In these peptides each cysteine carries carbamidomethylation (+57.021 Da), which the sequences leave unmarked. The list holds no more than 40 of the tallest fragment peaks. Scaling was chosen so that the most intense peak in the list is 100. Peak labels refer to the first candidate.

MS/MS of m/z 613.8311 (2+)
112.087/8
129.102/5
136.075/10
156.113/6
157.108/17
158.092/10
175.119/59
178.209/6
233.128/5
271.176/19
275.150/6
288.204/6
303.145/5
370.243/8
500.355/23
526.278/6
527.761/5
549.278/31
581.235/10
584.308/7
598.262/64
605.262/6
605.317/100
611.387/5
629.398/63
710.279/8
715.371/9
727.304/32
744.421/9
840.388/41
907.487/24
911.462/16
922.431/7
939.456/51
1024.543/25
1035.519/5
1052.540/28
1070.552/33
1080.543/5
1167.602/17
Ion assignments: 112.087 -> Imm-R-17 | 136.075 -> Imm-Y | 157.108 -> y1-18 | 158.092 -> y1-17 | 175.119 -> y1 | 271.176 -> y2-17 | 288.204 -> y2 | 303.145 -> b2-17 | 370.243 -> y3-17 | 500.355 -> y4 | 581.235 -> b4-17 | 598.262 -> b4 | 605.317 -> precursor-17(2+) | 611.387 -> y5-18 | 629.398 -> y5 | 710.279 -> b5-17 | 727.304 -> b5 | 744.421 -> y6 | 840.388 -> b6 | 907.487 -> y7 | 911.462 -> a7 | 922.431 -> b7-17 | 939.456 -> b7 | 1024.543 -> a8 | 1035.519 -> b8-17 | 1052.540 -> b8 | 1070.552 -> y8
Likeliest peptide: RYYDELVLR
Est. probability: 99%
PTMs: none; Cleavages seen: 8 of 8; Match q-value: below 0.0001; From protein: Uncharacterized protein (Fjoh_2067, A5FI73); Protein positions: 866-874; Observed mass: 1225.648 Da

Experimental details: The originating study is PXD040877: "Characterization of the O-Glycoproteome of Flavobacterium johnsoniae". In terms of species, the sample is from Flavobacterium johnsoniae UW101. The sample: strain: UW101; extract: SDS-PAGE gel bands, trypsin digest. The protease here was trypsin. Acquisition instrument: Orbitrap Fusion Lumos.